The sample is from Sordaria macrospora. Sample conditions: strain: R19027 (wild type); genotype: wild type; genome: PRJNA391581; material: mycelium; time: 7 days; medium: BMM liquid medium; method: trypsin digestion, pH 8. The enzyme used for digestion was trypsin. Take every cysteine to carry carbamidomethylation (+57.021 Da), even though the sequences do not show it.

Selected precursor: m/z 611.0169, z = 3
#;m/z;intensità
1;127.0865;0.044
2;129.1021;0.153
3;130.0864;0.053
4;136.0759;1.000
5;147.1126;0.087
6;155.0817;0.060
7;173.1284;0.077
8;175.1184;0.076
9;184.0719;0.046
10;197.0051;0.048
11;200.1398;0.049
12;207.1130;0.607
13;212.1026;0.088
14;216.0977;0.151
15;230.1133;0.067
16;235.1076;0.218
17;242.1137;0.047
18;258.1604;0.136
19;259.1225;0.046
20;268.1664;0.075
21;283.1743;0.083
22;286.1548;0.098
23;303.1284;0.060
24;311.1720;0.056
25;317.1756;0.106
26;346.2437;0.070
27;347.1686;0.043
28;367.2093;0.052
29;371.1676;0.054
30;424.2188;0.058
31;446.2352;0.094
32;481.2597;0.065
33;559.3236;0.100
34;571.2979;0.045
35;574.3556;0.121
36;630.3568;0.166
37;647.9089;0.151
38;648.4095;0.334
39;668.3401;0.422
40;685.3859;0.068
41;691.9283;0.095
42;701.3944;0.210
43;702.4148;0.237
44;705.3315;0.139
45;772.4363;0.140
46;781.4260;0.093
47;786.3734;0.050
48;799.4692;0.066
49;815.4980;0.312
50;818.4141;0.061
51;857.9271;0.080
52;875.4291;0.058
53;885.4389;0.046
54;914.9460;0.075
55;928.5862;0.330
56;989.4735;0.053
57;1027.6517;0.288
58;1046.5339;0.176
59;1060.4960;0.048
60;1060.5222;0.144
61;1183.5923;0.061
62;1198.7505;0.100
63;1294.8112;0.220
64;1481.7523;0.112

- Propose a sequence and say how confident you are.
  - YATNSPGIVLLQEVAKK (prob. 99%)

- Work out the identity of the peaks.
  y_1	147.1126
y_3	346.2437
y_5	574.3556
y_6	702.4148
y_7	815.4980
y_8	928.5862
y_9	1027.6517
y_12	1294.8112
y_12++	647.9089
b_2	235.1076
y_1-H2O	129.1021
y_1-NH3	130.0864
y_6-NH3	685.3859
b_8-H2O	786.3734
b_9-H2O	885.4389
a_2	207.1130
PG-CO internal	127.0865
PG internal	155.0817
AK internal	200.1398
TN internal	216.0977
SPG internal	242.1137
PGI internal	268.1664
TNS internal	303.1284
imm. Y	136.0759
Probably mixed in: DRFTGQLGNAAAALVGDR [z=3] - y_1 175.1184, y_3 347.1686, y_4 446.2352, y_5 559.3236, y_6 630.3568, y_7 701.3944, b_6 705.3315, y_8 772.4363, b_7 818.4141, b_9 989.4735, b_10 1060.5222